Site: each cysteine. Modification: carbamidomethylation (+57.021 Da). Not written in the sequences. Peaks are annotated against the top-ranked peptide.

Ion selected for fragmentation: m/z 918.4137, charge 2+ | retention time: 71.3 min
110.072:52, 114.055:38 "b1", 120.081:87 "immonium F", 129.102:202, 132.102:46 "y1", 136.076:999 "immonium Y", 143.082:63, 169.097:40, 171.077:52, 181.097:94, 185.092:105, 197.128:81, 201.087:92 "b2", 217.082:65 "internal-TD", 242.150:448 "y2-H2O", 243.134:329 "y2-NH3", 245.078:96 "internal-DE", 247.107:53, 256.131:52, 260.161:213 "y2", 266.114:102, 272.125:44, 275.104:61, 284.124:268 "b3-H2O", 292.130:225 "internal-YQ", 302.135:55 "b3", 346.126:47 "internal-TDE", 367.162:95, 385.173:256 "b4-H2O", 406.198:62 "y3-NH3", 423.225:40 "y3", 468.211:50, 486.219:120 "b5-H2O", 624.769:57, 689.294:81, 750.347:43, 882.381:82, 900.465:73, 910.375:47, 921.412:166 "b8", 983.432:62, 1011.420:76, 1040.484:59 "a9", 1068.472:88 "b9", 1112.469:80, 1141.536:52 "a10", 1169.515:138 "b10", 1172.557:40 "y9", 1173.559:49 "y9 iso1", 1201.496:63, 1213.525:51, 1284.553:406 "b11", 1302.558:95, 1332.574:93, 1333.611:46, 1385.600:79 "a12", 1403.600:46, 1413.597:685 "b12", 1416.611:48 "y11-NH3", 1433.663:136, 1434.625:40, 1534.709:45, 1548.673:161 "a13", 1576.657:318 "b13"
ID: [Acetyl]-ASTTTCTRFTDEYQL [confident, 99%]
Mods: acetylation on the N-terminus; Molecular formula: C77H118N20O30S; Theoretical neutral mass: 1834.8043 Da; Intensity explained: 71%; Bonds covered: 11 of 14; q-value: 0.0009; Protein match: Calcium/calmodulin-dependent protein kinase type II subunit delta (CAMK2D, Q13557); Residues: 2-16; Taxon: Homo sapiens; Precursor neutral mass: 1834.813 Da; Order not fixed by the main ion series: T4-C6, T7-R8

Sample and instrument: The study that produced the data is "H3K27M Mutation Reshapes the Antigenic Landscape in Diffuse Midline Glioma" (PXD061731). The sample was sourced from Homo sapiens. Sample details: strain: BT245; material: cells; genotype: H3K27M knockout (mutant H3F3A allele disrupted); health: diffuse midline glioma, H3K27-altered; treatment: untreated; medium: tumour stem medium; extract: HLA class I immunoprecipitation (W6/32). The peptides were not produced by a protease digestion step. These are HCD spectra acquired on Orbitrap Exploris 480.